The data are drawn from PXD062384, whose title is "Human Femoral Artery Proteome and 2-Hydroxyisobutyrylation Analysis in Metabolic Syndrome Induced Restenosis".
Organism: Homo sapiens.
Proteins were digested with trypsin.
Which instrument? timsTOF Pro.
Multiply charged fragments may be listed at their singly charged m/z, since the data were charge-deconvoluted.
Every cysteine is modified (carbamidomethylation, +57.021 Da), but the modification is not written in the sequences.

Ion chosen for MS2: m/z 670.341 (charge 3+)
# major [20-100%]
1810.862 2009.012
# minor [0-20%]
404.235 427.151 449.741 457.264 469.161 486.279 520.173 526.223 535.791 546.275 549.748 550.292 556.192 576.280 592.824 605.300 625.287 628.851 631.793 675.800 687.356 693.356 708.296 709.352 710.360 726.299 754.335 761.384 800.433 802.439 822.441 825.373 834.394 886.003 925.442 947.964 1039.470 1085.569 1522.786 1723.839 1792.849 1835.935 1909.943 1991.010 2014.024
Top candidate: VVSSDHEAVN[Deamidated]GILHFIDR [0.99]
Mods: deamidation on N10; Chemical formula: C88H137N25O29; Calculated monoisotopic mass: 2008.0014 Da; Backbone bonds with an ion: 13 of 17; Source protein: Stabilin-1 (STAB1, Q9NY15); Residues: 1689-1706; Species: Homo sapiens; Observed mass: 2008.001 Da; Residues the ladder does not order: S4-D5, F15-R18
Fragment ions: y4 = 550.292; y5 = 687.356; y6 = 800.433; y7^2 = 457.264; y9 = 1085.569; y10^2 = 592.824; y13^2 = 761.384; y15 = 1723.839; y16 = 1810.862; y17 = 1909.943; b6 = 625.287; b7 = 754.335; b8 = 825.373; b10 = 1039.470; b12^2 = 605.300; y16-H2O = 1792.849; precursor = 2009.012